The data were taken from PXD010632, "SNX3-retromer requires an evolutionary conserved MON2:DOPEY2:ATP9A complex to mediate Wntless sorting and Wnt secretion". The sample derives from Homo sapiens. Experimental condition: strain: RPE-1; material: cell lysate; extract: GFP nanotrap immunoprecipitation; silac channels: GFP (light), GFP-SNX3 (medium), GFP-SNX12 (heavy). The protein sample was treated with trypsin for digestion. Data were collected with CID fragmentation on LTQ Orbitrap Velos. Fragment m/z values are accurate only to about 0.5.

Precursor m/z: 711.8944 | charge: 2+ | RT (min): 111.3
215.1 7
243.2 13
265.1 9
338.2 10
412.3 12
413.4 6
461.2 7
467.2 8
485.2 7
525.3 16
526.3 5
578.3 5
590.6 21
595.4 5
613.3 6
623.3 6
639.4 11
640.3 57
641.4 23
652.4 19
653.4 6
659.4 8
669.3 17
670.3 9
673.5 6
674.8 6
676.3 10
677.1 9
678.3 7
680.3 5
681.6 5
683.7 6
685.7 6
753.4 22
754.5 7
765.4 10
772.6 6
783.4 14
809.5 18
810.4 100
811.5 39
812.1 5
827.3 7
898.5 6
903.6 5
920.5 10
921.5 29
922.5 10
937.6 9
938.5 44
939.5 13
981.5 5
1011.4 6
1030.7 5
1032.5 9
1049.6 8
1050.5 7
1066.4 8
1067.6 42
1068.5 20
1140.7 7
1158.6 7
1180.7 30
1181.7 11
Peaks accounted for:
265.1 → y_2 +NK(+4.03)
412.3 → y_3 +F
525.3 → y_4 +L
640.3 → y_5 +D
753.4 → y_6 +I
810.4 → y_7 +G
938.5 → y_8 +Q
1067.6 → y_9 +E
1180.7 → y_10 +I
243.2 → b_2 +EI
485.2 → b_4 +IE
613.3 → b_5 +Q
783.4 → b_7 +GI
898.5 → b_8 +D
1011.4 → b_9 +L
1158.6 → b_10 +F
623.3 → y_5-NH3
920.5 → y_8-H2O
921.5 → y_8-NH3
1049.6 → y_9-H2O
338.2 → b_3-H2O
467.2 → b_4-H2O
595.4 → b_5-H2O
652.4 → b_6-H2O
765.4 → b_7-H2O
1140.7 → b_10-H2O
215.1 → a_2
526.3 → y_4 13C
641.4 → y_5 13C
754.5 → y_6 13C
811.5 → y_7 13C
922.5 → y_8-NH3 13C
939.5 → y_8 13C
1068.5 → y_9 13C
1181.7 → y_10 13C
Best match: EIIEQGIDLFNK(+4.03) (99%)
Mods: a SILAC label on K12 | Calculated mass: 1421.7704 Da | Precursor error: +2.7 ppm | Explained intensity: 73% | Bonds covered: 9 of 11 | Protein match: Brefeldin A-inhibited guanine nucleotide-exchange protein 1 (ARFGEF1, Q9Y6D6) | Protein positions: 700-711 | Order taken from the database: E1-I2, N11-K12